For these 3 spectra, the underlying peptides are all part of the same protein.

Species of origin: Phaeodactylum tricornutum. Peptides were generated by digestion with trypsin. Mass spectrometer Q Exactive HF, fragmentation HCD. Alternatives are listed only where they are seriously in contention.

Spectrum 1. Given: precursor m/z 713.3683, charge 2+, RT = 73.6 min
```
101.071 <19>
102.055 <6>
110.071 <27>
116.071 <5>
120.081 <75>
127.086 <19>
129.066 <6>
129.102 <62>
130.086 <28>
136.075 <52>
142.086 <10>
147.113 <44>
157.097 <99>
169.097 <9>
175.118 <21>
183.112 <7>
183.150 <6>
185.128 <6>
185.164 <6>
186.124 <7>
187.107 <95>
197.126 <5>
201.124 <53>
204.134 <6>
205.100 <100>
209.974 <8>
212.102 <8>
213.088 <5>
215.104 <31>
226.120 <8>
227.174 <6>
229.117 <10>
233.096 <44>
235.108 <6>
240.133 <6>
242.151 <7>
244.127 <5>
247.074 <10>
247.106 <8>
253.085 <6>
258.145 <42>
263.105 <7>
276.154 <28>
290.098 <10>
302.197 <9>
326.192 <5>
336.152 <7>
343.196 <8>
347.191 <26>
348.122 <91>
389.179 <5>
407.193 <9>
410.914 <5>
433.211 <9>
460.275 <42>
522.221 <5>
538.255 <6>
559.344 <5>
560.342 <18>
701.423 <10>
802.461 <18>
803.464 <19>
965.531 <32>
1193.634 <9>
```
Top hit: TMDIYTAAVLAEK (very high)
Fragment matches: {"147.113": "y1", "276.154": "y2", "347.191": "y3", "460.275": "y4", "559.344": "y5", "701.423": "y7", "802.461": "y8", "965.531": "y9", "1193.634": "y11", "233.096": "b2", "348.122": "b3", "129.102": "y1-H2O", "130.086": "y1-NH3", "258.145": "y2-H2O", "205.100": "a2", "185.128": "int(LA)", "201.124": "int(DI-CO)", "226.120": "int(TAA-H2O)", "229.117": "int(DI)", "242.151": "int(AAV)", "244.127": "int(TAA)", "247.074": "int(MD)", "336.152": "int(YTA)", "343.196": "int(TAAV)", "407.193": "int(YTAA)", "102.055": "E immonium", "136.075": "Y immonium"}

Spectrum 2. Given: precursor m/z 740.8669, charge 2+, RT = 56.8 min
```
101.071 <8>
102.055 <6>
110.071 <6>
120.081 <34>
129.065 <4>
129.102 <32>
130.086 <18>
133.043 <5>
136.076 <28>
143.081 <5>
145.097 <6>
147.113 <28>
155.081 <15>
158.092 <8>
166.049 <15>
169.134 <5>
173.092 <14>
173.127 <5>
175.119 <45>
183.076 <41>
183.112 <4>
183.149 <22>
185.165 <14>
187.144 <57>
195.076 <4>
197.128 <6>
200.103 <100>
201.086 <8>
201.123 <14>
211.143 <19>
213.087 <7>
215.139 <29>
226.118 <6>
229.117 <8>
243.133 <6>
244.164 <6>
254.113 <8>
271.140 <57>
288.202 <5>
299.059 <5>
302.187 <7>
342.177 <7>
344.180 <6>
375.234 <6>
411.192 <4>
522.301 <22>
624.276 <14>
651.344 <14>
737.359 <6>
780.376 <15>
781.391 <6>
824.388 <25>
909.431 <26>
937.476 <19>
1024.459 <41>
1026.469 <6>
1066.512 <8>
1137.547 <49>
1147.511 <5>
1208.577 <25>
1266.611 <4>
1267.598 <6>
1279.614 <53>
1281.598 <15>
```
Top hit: TLEAELSLTTC[+57.0215]SR (very high)
Fragment matches: {"175.119": "y1", "624.276": "y5", "737.359": "y6", "824.388": "y7", "937.476": "y8", "1066.512": "y9", "1137.547": "y10", "1266.611": "y11", "215.139": "b2", "344.180": "b3", "158.092": "y1-NH3", "197.128": "b2-H2O", "187.144": "a2", "102.055": "E immonium", "133.043": "C(cam) immonium"}

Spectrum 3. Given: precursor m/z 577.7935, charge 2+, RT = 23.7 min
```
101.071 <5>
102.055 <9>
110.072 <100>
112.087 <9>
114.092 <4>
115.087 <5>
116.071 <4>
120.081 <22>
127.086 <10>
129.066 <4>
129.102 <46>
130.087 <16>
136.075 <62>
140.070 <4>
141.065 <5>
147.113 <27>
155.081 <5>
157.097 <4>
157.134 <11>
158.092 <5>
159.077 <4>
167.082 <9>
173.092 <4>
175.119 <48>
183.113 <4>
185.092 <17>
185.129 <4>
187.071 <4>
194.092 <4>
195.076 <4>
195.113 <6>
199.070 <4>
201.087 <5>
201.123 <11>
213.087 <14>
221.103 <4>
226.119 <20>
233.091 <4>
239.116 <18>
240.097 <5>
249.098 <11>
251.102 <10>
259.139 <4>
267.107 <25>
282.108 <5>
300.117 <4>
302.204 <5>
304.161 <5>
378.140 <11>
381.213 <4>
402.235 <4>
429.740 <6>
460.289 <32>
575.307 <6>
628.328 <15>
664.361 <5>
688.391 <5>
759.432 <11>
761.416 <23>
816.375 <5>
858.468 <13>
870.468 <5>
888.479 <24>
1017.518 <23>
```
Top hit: HEEALDAITR (very high)
Fragment matches: {"175.119": "y1", "460.289": "y4", "575.307": "y5", "688.391": "y6", "759.432": "y7", "888.479": "y8", "1017.518": "y9", "267.107": "b2", "158.092": "y1-NH3", "259.139": "y2-NH3", "870.468": "y8-H2O", "249.098": "b2-H2O", "378.140": "b3-H2O", "239.116": "a2", "157.134": "int(AL-CO)", "159.077": "int(DA-CO)", "173.092": "int(EA-CO)", "185.129": "int(AL)", "187.071": "int(DA)", "201.087": "int(EA)", "102.055": "E immonium", "110.072": "H immonium", "112.087": "R-NH3 immonium"}

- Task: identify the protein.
  phosphoenolpyruvate carboxylase (ptpepc2, F1SXA2).

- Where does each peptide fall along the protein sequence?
  TLEAELSLTTCSR (391-403), HEEALDAITR (522-531), TMDIYTAAVLAEK (757-769).

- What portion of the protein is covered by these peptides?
  Coverage: 36 of 1009 residues, 4%.